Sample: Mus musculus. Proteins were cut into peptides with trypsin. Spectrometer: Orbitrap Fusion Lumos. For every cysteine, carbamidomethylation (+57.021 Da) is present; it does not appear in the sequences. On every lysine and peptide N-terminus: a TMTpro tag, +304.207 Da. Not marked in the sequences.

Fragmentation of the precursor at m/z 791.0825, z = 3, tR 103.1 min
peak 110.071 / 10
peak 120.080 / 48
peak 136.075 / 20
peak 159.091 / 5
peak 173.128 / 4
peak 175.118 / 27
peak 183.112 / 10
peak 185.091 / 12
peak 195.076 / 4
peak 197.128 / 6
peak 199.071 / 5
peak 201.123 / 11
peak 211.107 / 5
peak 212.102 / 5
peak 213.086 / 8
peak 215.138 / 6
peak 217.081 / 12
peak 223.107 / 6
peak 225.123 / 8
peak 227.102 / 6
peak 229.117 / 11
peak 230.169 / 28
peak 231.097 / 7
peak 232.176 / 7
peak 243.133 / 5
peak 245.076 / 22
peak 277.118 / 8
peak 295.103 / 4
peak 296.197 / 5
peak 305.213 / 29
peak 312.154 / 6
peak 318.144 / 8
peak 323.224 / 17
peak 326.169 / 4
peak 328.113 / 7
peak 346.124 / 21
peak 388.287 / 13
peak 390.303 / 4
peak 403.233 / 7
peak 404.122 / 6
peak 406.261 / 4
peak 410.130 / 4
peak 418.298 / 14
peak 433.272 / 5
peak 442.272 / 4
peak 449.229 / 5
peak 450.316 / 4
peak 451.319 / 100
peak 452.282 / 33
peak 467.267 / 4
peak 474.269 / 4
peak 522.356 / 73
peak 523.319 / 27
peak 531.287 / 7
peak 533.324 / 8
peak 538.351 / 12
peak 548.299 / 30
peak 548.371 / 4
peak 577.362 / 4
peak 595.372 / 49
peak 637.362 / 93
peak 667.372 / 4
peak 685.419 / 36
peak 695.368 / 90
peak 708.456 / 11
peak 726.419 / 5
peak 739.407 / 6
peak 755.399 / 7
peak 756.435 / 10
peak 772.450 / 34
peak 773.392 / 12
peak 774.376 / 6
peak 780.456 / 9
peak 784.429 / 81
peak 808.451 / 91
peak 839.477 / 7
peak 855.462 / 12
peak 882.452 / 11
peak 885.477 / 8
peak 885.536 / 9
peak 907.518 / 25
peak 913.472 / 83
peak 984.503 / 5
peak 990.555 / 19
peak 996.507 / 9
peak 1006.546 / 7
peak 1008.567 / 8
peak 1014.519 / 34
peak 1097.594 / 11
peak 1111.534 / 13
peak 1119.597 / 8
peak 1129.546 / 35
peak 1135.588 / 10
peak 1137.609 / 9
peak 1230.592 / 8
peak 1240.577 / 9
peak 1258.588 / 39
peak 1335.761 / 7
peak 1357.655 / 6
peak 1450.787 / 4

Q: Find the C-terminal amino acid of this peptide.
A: Lysine, written K.

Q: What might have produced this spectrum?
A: FANFETDEVELSYAK
How sure: 0.99
Other possibilities: n/a

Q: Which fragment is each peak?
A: 120.080 = imm F | 136.075 = imm Y | 173.128 = internal LS-CO | 183.112 = internal LS-H2O | 199.071 = internal TD-H2O | 201.123 = internal LS | 211.107 = internal EV-H2O | 213.086 = internal ET-H2O | 215.138 = internal EL-CO | 217.081 = internal TD | 225.123 = internal EL-H2O | 229.117 = internal EV | 231.097 = internal ET | 243.133 = internal EL | 245.076 = internal DE | 277.118 = internal FE | 305.213 = cleaved tag | 328.113 = internal ETD-H2O | 346.124 = internal ETD | 451.319 = y1 | 452.282 = b1 | 522.356 = y2 | 523.319 = b2 | 637.362 = b3 | 685.419 = y3 | 756.435 = a4 | 772.450 = y4 | 784.429 = b4 | 885.477 = a5 | 885.536 = y5 | 913.472 = b5 | 996.507 = b6-H2O | 1014.519 = b6 | 1111.534 = b7-H2O | 1129.546 = b7 | 1230.592 = a8 | 1240.577 = b8-H2O | 1258.588 = b8 | 1357.655 = b9